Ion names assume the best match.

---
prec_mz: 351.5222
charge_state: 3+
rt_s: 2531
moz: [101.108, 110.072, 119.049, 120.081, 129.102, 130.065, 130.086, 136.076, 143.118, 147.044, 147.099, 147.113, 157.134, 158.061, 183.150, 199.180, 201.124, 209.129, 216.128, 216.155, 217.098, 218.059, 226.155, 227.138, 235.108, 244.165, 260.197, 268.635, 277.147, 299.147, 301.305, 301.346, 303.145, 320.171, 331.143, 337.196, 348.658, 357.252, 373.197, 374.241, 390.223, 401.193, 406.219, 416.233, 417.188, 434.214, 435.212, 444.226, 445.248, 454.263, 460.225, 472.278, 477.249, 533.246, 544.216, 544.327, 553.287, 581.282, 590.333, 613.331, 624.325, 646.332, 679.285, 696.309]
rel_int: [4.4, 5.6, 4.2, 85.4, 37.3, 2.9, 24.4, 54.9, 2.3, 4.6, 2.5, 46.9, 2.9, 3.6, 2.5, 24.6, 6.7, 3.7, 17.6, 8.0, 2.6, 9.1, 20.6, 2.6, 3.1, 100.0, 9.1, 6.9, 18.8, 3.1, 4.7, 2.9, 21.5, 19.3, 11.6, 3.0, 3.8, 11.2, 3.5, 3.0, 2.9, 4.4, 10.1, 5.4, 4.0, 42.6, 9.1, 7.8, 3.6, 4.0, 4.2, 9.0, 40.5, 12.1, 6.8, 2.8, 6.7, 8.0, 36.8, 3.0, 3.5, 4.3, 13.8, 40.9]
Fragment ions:
y1 147.11
y2 244.17
y3 357.25
y4 472.28
y7++ 445.25
b2 320.17
b3 434.21
b4 581.28
b5 696.31
b5++ 348.66
y1-H2O 129.10
y1-NH3 130.09
y2-H2O 226.16
y2-NH3 227.14
y4-H2O 454.26
b2-NH3 303.15
b3-NH3 417.19
b5-NH3 679.29
a3 406.22
a4 553.29
internal-RNFD 533.25
Imm-K 101.11
Imm-F 120.08
Imm-Y 136.08
Candidate: YRNFDIPK
Confidence in the match: very strong, 99%
Formula: C49H73N13O13
Calculated monoisotopic mass: 1051.5451 Da
Mass error: -0.3 ppm
Matched intensity: 66%
Bonds covered: 7 of 7
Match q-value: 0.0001
Protein match: Chloride intracellular channel protein 4 (Clic4, Q9QYB1)
Protein positions: 205-212
Species: Mus musculus
Precursor neutral mass: 1051.545 Da
Order not fixed by the main ion series: none

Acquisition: Species sampled: Mus musculus. Digestion: trypsin. Measured on Q Exactive HF (HCD).